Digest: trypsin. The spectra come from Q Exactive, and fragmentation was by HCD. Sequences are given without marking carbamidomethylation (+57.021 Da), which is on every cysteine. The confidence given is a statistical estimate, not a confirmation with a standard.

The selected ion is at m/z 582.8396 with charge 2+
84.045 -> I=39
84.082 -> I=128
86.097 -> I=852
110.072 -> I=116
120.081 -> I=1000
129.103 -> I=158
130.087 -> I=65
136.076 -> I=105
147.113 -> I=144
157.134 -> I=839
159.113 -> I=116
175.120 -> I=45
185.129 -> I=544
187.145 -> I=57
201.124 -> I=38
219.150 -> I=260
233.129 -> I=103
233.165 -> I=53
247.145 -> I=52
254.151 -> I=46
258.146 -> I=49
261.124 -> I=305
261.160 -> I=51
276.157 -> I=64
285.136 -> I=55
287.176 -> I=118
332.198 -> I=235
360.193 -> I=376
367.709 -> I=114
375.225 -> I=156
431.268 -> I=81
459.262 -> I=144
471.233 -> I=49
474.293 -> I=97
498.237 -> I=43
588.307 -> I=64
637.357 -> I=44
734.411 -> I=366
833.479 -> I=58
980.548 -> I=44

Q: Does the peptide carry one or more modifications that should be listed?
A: No modifications to list.

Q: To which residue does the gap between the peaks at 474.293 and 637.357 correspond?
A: A gap of 163.064 fits tyrosine (Y), residue mass 163.063.

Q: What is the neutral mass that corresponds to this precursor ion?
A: 1163.665 Da. Working: subtract the proton mass 1.00728 from the m/z, then multiply by 2.

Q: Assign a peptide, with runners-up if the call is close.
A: ALFVPYVVEK
Reliability: almost certain

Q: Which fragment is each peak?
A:
147.113,y1+ +K
276.157,y2+ +E
375.225,y3+ +V
474.293,y4+ +V
637.357,y5+ +Y
734.411,y6+ +P
367.709,y6++
833.479,y7+ +V
980.548,y8+ +F
185.129,b2+ +AL
332.198,b3+ +F
431.268,b4+ +V
129.103,y1-H2O+
130.087,y1-NH3+
258.146,y2-H2O+
157.134,a2+
219.150,FV-CO internal
233.129,PY-CO internal
233.165,LF-CO internal
247.145,FV internal
261.124,PY internal
261.160,LF internal
360.193,VPY internal
459.262,VPYV internal
588.307,PYVVE internal
84.045,E-H2O immonium
84.082,K-NH3 immonium
86.097,L/I immonium
120.081,F immonium
136.076,Y immonium

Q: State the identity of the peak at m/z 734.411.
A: The ion y6+ accounts for m/z 734.411: the last 6 residues (PYVVEK), charge 1+.